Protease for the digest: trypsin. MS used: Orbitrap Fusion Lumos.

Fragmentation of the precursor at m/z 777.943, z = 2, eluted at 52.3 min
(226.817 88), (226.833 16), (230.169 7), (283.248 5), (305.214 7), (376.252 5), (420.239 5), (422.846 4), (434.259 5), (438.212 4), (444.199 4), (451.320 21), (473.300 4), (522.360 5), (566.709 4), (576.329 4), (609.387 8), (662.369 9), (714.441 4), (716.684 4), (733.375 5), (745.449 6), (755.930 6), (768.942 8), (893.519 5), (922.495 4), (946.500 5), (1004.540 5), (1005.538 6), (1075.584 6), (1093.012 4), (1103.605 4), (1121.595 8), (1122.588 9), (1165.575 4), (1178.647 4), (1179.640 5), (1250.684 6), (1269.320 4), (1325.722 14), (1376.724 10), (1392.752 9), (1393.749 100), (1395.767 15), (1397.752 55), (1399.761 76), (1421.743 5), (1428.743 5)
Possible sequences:
  [+304.2071]-EIDFHSAK[+304.2071] (prob. 0.90)
Mods: a TMTpro tag on the N-terminus and a TMTpro tag on K8
Chemical formula: C58[13C]14H113N13[15N]4O20
Theoretical neutral mass: 1553.8699 Da
Matched intensity: 13%
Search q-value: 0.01
Observed mass: 1553.871 Da
Residues the ladder does not order: I2-D3, F4-H5
Fragment matches: 305.21 intact tag, 434.26 b1, 451.32 y1, 522.36 y2, 609.39 y3, 662.37 b3, 768.94 parent-H2O++, 893.52 y5, 946.50 b5, 1103.61 y7-H2O